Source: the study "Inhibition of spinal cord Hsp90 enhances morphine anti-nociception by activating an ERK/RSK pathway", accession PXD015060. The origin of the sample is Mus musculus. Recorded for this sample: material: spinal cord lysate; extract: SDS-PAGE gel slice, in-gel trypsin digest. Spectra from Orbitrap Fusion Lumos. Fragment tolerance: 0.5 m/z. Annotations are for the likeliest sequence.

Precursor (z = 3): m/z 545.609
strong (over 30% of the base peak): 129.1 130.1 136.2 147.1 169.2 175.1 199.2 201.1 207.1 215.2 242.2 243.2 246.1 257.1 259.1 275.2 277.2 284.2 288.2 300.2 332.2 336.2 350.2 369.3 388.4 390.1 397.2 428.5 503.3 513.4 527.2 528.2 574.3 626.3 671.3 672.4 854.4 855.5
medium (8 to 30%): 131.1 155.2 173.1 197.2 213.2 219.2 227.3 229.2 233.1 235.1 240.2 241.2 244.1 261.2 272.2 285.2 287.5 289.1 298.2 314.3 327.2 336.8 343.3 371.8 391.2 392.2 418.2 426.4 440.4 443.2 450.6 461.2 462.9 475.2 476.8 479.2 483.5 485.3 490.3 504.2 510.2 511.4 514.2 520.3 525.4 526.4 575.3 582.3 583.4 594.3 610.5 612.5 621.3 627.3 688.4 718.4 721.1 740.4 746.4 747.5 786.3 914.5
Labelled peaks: 129.1 (y1-18), 147.1 (y1), 215.2 (a2), 243.2 (b2), 257.1 (y2-18), 275.2 (y2), 388.4 (y3), 390.1 (b3), 391.2 (b3 M+1), 475.2 (a4), 485.3 (y4-18 or b4-18), 503.3 (y4), 574.3 (y5 or b5), 671.3 (y6), 672.4 (y6 M+1), 914.5 (y8)
Ranking:
1. LEM(+15.99)IAM(+15.99)ENPADLKK [very strong, 99%]
Elemental formula: C69H119N17O24S2
Monoisotopic mass: 1633.8055 Da
Share of listed intensity explained: 23%
Observed mass: 1633.805 Da
Residues whose order the peaks leave open: L1-E2, I4-M6, E7-N8, P9-A10